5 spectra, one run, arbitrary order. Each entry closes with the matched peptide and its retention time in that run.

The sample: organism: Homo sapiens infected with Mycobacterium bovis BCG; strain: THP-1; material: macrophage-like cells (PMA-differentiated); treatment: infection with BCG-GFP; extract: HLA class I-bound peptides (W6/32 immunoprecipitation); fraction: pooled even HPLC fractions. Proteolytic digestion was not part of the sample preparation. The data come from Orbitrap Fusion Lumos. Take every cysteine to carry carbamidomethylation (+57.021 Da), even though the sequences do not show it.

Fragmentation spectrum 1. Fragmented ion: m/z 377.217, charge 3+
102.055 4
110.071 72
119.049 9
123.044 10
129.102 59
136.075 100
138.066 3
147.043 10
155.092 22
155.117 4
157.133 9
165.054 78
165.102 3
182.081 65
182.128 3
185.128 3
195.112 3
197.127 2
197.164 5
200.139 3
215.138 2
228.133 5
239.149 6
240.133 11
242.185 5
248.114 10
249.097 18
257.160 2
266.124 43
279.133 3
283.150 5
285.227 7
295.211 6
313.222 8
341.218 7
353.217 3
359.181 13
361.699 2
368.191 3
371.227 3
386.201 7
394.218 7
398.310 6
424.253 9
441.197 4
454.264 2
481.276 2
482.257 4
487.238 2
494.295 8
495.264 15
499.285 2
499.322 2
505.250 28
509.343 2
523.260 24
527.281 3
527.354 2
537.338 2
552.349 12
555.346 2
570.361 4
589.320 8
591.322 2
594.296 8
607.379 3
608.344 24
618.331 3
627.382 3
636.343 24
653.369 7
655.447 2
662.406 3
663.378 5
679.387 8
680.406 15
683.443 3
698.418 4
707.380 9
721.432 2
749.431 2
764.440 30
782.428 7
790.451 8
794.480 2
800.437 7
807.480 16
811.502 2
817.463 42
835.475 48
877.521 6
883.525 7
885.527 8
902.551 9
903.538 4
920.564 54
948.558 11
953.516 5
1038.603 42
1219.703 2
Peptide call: HQKEIKALY 0.99
Identified fragments: 182.081 -> y1 +Y | 494.295 -> y4 +KAL | 607.379 -> y5 +I | 266.124 -> b2 +HQ | 394.218 -> b3 +K | 523.260 -> b4 +E | 636.343 -> b5 +I | 764.440 -> b6 +K | 835.475 -> b7 +A | 948.558 -> b8 +L | 248.114 -> b2-H2O | 249.097 -> b2-NH3 | 505.250 -> b4-H2O | 618.331 -> b5-H2O | 817.463 -> b7-H2O | 495.264 -> a4 | 807.480 -> a7 | 920.564 -> a8 | 157.133 -> int(AL-CO) | 185.128 -> int(AL) | 200.139 -> int(KA) | 242.185 -> int(IK) | 257.160 -> int(QK) | 313.222 -> int(IKA) | 353.217 -> int(KEI-H2O) | 368.191 -> int(QKE-H2O) | 371.227 -> int(KEI) | 386.201 -> int(QKE) | 499.285 -> int(QKEI) | 499.322 -> int(KEIK) | 102.055 -> E immonium | 110.071 -> H immonium | 136.075 -> Y immonium
Retention time: 29.6 min

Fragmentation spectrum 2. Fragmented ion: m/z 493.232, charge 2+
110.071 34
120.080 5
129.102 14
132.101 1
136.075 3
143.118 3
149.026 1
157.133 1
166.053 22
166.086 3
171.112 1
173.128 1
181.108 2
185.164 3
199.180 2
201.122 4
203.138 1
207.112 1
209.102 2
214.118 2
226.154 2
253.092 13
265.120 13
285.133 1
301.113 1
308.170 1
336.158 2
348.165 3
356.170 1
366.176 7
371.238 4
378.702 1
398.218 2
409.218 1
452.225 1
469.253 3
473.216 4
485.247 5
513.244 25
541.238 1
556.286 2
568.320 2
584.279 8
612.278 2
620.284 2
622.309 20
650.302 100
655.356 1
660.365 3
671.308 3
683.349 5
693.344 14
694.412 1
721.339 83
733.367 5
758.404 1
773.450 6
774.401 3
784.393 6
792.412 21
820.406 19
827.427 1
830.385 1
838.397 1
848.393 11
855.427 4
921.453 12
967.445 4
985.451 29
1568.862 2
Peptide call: HDLFHAVM[+15.9949] 0.99
Identified fragments: 166.053 -> y1 +M[+15.9949] | 265.120 -> y2 +V | 336.158 -> y3 +A | 473.216 -> y4 +H | 620.284 -> y5 +F | 733.367 -> y6 +L | 848.393 -> y7 +D | 253.092 -> b2 +HD | 366.176 -> b3 +L | 513.244 -> b4 +F | 650.302 -> b5 +H | 721.339 -> b6 +A | 820.406 -> b7 +V | 201.122 -> y2-CH4SO | 409.218 -> y4-CH4SO | 556.286 -> y5-CH4SO | 784.393 -> y7-CH4SO | 830.385 -> y7-H2O | 348.165 -> b3-H2O | 485.247 -> a4 | 622.309 -> a5 | 693.344 -> a6 | 792.412 -> a7 | 985.451 -> p | 143.118 -> int(AV-CO) | 171.112 -> int(AV) | 181.108 -> int(HA-CO) | 209.102 -> int(HA) | 285.133 -> int(FH) | 308.170 -> int(HAV) | 356.170 -> int(FHA) | 398.218 -> int(LFH) | 469.253 -> int(LFHA) | 110.071 -> H immonium | 120.080 -> F immonium
Retention time: 43.0 min

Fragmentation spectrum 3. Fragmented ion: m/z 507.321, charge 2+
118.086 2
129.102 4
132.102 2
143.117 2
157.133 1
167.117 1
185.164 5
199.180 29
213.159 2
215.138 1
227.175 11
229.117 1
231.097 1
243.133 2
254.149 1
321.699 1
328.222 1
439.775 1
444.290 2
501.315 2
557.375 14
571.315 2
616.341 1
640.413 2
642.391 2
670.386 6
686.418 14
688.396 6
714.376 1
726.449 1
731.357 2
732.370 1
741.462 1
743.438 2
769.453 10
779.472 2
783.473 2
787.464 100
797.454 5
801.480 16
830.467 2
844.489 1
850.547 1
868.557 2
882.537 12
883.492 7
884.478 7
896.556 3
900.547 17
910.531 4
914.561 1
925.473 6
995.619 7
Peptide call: LLTEIRAVV 0.99
Identified fragments: 118.086 -> y1 +V | 444.290 -> y4 +RAV | 557.375 -> y5 +I | 686.418 -> y6 +E | 787.464 -> y7 +T | 900.547 -> y8 +L | 227.175 -> b2 +LL | 328.222 -> b3 +T | 726.449 -> b6 +EIR | 896.556 -> b8 +AV | 769.453 -> y7-H2O | 882.537 -> y8-H2O | 779.472 -> b7-H2O | 439.775 -> b8-H2O^2+ | 199.180 -> a2 | 868.557 -> a8 | 215.138 -> int(LT) | 231.097 -> int(TE) | 243.133 -> int(EI)
Retention time: 64.7 min

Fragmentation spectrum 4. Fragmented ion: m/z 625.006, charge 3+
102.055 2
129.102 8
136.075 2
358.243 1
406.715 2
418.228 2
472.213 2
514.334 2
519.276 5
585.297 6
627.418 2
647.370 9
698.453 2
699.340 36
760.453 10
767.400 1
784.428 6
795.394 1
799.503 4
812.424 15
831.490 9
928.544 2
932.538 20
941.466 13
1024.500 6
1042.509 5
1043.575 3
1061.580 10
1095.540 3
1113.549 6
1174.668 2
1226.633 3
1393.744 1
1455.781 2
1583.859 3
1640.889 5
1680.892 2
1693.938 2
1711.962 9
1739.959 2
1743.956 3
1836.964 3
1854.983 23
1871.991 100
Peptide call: ERDALNIETAIKTKGVD 0.99
Identified fragments: 418.228 -> y4 | 519.276 -> y5 +T | 647.370 -> y6 +K | 760.453 -> y7 +I | 831.490 -> y8 +A | 932.538 -> y9 +T | 1061.580 -> y10 +E | 1174.668 -> y11 +I | 1743.956 -> y16 | 472.213 -> b4 | 585.297 -> b5 +L | 699.340 -> b6 +N | 812.424 -> b7 +I | 406.715 -> b7^2+ | 941.466 -> b8 +E | 1042.509 -> b9 +T | 1113.549 -> b10 +A | 1226.633 -> b11 +I | 1455.781 -> b13 +KT | 1583.859 -> b14 +K | 1640.889 -> b15 +G | 1739.959 -> b16 +V | 1043.575 -> y10-H2O | 795.394 -> b7-NH3 | 1024.500 -> b9-H2O | 1095.540 -> b10-H2O | 102.055 -> a1 | 784.428 -> a7 | 1711.962 -> a16 | 358.243 -> int(KTK)
Retention time: 50.7 min

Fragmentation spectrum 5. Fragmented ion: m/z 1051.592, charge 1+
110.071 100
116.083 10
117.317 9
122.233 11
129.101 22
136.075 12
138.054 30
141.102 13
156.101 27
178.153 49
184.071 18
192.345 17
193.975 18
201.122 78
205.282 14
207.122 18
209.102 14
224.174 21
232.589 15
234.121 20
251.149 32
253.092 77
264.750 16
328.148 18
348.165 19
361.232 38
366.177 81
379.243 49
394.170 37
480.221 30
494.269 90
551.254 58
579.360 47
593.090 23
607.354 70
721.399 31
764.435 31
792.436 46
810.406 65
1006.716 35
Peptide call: KLHDINAQL 0.99
Identified fragments: 810.406 -> y7 | 379.243 -> b3 +KLH | 494.269 -> b4 +D | 607.354 -> b5 +I | 721.399 -> b6 +N | 792.436 -> b7 +A | 579.360 -> a5 | 764.435 -> a7 | 366.177 -> int(LHD) | 480.221 -> int(HDIN) | 110.071 -> H immonium
Retention time: 37.6 min